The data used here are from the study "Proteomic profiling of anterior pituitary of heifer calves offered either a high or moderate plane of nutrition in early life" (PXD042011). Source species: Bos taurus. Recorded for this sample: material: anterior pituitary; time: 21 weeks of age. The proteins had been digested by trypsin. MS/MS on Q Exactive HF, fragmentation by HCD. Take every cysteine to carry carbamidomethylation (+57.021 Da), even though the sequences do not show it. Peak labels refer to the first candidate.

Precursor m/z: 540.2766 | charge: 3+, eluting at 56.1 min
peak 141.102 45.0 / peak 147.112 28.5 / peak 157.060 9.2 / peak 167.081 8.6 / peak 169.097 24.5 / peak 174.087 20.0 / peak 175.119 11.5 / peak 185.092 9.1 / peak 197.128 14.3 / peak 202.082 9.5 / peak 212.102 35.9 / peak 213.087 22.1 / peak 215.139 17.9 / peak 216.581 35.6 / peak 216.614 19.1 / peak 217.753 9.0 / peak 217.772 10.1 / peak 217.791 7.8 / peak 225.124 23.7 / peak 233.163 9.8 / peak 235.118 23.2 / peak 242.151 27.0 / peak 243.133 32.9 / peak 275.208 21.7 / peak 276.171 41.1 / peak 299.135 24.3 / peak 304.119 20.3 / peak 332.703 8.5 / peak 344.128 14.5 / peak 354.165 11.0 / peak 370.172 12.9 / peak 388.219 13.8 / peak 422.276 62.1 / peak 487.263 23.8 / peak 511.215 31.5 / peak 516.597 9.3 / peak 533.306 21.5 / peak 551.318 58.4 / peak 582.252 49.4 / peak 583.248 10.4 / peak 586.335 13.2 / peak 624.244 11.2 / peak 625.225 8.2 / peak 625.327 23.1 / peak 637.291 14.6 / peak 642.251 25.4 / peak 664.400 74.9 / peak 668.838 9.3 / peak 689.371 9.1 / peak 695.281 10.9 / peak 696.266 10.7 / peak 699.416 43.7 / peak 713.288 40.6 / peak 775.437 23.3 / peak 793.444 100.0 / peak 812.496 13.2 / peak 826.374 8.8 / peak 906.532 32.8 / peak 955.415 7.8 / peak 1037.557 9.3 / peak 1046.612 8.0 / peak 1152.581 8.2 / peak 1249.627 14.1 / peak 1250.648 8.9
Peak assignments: y1 at 147.112 | y2 at 275.208 | y3 at 422.276 | y4 at 551.318 | y5 at 664.400 | y5++ at 332.703 | y6 at 793.444 | y7 at 906.532 | y8 at 1037.557 | y9 at 1152.581 | y10 at 1249.627 | y10++ at 625.327 | y11++ at 668.838 | y13+++ at 516.597 | b2 at 169.097 | b4 at 370.172 | b6 at 582.252 | b7 at 713.288 | b8 at 826.374 | b9 at 955.415 | y4-H2O at 533.306 | y6-H2O at 775.437 | y6-H2O++ at 388.219 | b7-H2O at 695.281 | b7-NH3 at 696.266 | a2 at 141.102 | int(SP-H2O) at 167.081 | int(NS-CO) at 174.087 | int(SP) at 185.092 | int(NS) at 202.082 | int(PN) at 212.102 | int(PD) at 213.087 | int(LE-CO) at 215.139 | int(LE-H2O) at 225.124 | int(LE) at 243.133 | int(FK) at 276.171 | int(PNS) at 299.135 | int(PDM) at 344.128 | int(PNSPD) at 511.215 | int(PNSPDM) at 642.251
Assignment: APNSPDMLEIEFKK
Reliability: very high
Elemental formula: C72H115N17O23S
Calculated mass: 1617.8072 Da
Precursor mass error: +0.4 ppm
Backbone bonds with an ion: 13 of 13
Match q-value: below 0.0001
Protein: Argininosuccinate synthase (ASS1, P14568)
Taxon: Bos taurus
Residues whose order the peaks leave open: none
Probably mixed in: LQMEAPHIIVGTPGR/3 at m/z 540.29, with y1 at 175.119 | b2 at 242.151 | y5 at 487.263 | y7 at 699.416 | y8 at 812.496 | y10 at 1046.612